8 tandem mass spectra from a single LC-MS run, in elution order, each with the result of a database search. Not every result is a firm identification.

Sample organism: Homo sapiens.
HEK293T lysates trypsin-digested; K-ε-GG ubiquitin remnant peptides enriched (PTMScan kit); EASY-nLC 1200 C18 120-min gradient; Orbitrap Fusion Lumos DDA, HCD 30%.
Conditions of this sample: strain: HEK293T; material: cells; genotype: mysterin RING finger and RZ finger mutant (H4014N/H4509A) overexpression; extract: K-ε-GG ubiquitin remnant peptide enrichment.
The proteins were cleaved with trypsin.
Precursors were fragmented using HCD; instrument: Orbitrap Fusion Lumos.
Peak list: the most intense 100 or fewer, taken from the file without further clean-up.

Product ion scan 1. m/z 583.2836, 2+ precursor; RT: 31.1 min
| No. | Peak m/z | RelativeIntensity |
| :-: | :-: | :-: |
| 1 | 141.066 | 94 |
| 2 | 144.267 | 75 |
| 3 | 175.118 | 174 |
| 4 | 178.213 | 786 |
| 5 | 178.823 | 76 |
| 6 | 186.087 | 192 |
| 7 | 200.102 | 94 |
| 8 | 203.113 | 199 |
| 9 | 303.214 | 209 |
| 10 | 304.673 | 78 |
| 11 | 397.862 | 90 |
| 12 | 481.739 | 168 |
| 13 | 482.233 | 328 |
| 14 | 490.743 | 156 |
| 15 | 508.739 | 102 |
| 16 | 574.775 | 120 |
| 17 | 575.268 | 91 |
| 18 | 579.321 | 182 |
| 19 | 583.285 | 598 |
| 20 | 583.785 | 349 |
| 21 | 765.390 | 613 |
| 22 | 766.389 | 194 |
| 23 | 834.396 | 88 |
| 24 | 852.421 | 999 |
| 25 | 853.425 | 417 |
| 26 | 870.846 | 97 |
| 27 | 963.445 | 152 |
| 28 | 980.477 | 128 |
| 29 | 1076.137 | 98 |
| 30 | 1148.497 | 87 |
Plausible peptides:
1. GGAQSGEFEKR | near certain, 99%
Molecular formula: C48H76N16O18 | Matched intensity: 72% | Bond coverage: 6 of 10 | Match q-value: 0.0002 | Neutral mass: 1164.553 Da
Ions assigned:
852.421  y7
765.390  y6
583.285  precursor++
853.425  y7 isotope
583.785  precursor++ isotope
482.233  y8-NH3++
303.214  y2
766.389  y6 isotope
186.087  b3
579.321  y4
175.118  y1
481.739  y8-H2O++
490.743  y8++
963.445  y8-NH3
980.477  y8
574.775  precursor-NH3++
200.102  int AQ

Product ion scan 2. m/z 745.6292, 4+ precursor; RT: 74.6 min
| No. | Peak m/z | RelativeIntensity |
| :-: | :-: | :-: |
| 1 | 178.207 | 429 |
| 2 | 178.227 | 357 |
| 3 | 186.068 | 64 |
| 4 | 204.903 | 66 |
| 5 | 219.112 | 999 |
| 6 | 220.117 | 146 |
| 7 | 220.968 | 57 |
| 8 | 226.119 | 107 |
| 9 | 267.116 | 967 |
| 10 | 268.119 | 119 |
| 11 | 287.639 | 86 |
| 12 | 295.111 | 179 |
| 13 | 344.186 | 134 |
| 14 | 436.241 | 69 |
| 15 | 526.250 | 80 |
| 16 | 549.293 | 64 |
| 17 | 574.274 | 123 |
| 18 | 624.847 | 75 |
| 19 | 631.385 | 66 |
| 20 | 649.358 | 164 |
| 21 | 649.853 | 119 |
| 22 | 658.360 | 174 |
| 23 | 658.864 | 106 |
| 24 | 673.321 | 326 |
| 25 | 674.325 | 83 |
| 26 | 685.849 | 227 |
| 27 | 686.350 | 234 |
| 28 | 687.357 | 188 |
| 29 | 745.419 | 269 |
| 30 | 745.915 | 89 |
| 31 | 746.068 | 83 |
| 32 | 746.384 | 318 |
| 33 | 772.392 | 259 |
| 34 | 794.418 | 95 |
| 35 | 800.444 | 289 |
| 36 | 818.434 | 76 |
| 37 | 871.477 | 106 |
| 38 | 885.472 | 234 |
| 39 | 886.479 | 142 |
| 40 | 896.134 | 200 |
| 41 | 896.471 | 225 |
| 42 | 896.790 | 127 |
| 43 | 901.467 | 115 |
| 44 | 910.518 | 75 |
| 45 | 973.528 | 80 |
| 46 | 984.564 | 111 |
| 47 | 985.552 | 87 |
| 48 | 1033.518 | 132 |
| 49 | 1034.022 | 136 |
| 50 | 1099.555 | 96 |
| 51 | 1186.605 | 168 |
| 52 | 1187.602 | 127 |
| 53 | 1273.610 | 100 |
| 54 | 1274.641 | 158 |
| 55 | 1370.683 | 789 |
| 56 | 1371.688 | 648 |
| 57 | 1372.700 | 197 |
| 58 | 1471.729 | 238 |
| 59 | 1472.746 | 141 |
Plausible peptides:
1. YMPQNPHIIATK[GG]TPSSDVLVFDYTK | very likely, 90%
Molecular formula: C135H207N33O41S | Matched intensity: 48% | Bond coverage: 10 of 24 | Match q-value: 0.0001 | Neutral mass: 2978.488 Da
Ions assigned:
267.116  a2
1370.683  y12
1371.688  y12 isotope
673.321  y5
772.392  y6
1471.729  y13
686.350  y12++ isotope
885.472  y7
685.849  y12++
1372.700  y12 2nd isotope
687.357  int PQNPHI
295.111  b2
1186.605  y10
886.479  y7 isotope
1187.602  y10 isotope
574.274  int PQNPH
268.119  a2 isotope
226.119  int PQ
1273.610  y11
1099.555  y9
674.325  y5 isotope
526.250  y4

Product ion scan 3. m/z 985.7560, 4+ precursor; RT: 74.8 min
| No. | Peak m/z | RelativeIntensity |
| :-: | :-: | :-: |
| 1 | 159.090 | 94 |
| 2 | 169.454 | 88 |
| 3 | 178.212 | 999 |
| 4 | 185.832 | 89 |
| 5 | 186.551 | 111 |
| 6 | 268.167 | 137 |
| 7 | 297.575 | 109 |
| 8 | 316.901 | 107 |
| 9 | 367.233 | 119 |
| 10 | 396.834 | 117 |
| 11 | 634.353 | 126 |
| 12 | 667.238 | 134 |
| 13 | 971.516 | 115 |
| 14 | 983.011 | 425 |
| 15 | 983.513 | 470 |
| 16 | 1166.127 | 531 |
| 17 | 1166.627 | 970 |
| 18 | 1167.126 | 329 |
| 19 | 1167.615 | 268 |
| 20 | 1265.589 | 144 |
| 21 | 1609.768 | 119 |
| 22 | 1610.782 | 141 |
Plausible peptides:
1. INNAHTIGC[Carbamidomethyl]NAVSWAPAVVPGSLIDHPSGQK[GG]PNYIK | toss-up, 60%
Neutral mass: 3938.995 Da
Ions assigned:
1166.627  y21++ isotope
1166.127  y21++
983.513  y17++ isotope
983.011  y17++
1167.126  y21++ 2nd isotope
1265.589  b12
1610.782  b15 isotope
268.167  int PAV
634.353  y5
367.233  int PAVV
1609.768  b15
159.090  W immonium

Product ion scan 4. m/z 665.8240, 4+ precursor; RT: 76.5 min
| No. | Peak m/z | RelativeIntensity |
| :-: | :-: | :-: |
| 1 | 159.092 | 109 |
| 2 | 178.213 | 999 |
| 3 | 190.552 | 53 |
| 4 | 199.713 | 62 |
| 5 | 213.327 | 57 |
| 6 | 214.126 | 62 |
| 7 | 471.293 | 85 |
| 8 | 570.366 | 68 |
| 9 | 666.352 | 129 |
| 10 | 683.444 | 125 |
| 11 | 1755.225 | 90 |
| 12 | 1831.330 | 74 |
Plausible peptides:
1. WSC[Carbamidomethyl]SQVFEGHTHYVMQIVINPK | toss-up, 60%
Neutral mass: 2659.267 Da
Ions assigned:
683.444  y6
159.092  W immonium
471.293  y4
570.366  y5

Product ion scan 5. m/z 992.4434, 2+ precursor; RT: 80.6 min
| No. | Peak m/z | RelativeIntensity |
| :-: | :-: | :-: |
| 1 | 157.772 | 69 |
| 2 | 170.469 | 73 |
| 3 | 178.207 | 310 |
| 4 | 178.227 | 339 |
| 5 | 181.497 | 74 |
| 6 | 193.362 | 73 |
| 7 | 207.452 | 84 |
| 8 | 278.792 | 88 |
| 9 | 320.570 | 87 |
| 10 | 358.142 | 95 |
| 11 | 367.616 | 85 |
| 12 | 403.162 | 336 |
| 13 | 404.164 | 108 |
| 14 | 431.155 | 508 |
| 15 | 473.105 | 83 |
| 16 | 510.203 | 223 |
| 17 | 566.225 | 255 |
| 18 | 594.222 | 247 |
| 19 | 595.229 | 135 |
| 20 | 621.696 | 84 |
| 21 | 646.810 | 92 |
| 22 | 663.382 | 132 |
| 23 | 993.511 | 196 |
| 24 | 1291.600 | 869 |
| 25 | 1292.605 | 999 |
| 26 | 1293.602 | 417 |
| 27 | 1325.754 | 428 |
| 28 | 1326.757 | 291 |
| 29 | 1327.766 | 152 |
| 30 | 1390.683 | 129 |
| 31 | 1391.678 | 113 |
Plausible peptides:
1. [Gln->pyro-Glu]-QGDFYVPEMK[GG]ETEWK | toss-up, 40%
2. [Gln->pyro-Glu]-QGDFYVPEMKETEWK[GG] | long shot, 20%
Neutral mass: 1982.872 Da
Ions assigned (best match):
1292.605  y9 isotope
1291.600  y9
431.155  b4
1293.602  y9 2nd isotope
403.162  a4
566.225  a5
594.222  b5
595.229  b5 isotope
1390.683  y10
1391.678  y10 isotope
404.164  a4 isotope
358.142  int PEM

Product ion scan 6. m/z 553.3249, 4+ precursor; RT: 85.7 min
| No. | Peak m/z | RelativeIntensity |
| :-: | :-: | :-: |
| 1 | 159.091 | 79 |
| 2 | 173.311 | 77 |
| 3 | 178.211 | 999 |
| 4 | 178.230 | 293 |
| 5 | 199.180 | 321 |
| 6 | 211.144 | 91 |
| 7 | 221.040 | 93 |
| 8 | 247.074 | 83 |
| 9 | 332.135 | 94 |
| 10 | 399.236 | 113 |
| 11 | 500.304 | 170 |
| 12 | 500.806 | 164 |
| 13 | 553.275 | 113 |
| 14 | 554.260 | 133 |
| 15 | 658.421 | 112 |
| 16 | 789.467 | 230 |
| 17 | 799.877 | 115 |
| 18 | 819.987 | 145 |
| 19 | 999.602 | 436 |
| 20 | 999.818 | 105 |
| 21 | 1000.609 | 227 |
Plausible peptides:
1. LLDMVGK[GG]VQIPIMLVGNKK | toss-up, 60%
Neutral mass: 2209.270 Da
Ions assigned:
999.602  y9
199.180  a2
789.467  y7
1000.609  y9 isotope
500.304  y9++
500.806  y9++ isotope
819.987  y14++
399.236  int VGK[GG]
658.421  y6

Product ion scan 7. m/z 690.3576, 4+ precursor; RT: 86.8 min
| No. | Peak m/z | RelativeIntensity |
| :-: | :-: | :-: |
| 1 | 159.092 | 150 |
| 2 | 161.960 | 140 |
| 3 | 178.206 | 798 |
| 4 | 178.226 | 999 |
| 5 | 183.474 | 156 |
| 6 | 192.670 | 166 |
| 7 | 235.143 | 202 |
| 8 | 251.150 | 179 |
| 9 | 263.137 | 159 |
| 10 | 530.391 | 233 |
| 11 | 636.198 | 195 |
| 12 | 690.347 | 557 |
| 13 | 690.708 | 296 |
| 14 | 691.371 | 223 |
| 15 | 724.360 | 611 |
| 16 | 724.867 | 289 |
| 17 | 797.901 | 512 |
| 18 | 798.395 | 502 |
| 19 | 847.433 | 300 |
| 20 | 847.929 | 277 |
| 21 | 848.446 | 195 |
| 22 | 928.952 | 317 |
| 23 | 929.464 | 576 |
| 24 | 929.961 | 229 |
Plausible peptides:
1. LGDLNYLIYVFPDRPK[GG]DEVYSK | toss-up, 40%
2. LGDLNYLIYVFPDRPKDEVYSK[GG] | long shot, 20%
Neutral mass: 2757.401 Da
Ions assigned (best match):
724.360  y11++
797.901  y12++
928.952  y14++
847.433  y13++
724.867  y11++ isotope
847.929  y13++ isotope

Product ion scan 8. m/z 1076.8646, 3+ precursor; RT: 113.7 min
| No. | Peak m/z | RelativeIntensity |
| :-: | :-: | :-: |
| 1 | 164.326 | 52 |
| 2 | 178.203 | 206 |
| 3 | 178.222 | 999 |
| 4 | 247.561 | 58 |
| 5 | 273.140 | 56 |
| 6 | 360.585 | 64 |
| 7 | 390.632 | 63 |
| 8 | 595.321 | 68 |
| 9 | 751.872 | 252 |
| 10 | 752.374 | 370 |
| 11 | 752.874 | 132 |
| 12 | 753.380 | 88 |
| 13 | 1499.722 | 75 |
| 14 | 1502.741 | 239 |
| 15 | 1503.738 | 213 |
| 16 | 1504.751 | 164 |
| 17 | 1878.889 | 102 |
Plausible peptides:
1. DLTKM[Oxidation]GM[Oxidation]IQLQNPSHPTGLLC[Carbamidomethyl]K[GG]ANQMR | toss-up, 55%
Neutral mass: 3227.572 Da
Ions assigned:
752.374  b13++ isotope
751.872  b13++
1502.741  b13
1503.738  b13 isotope
1504.751  b13 2nd isotope
752.874  b13++ 2nd isotope
753.380  b13++ 3rd isotope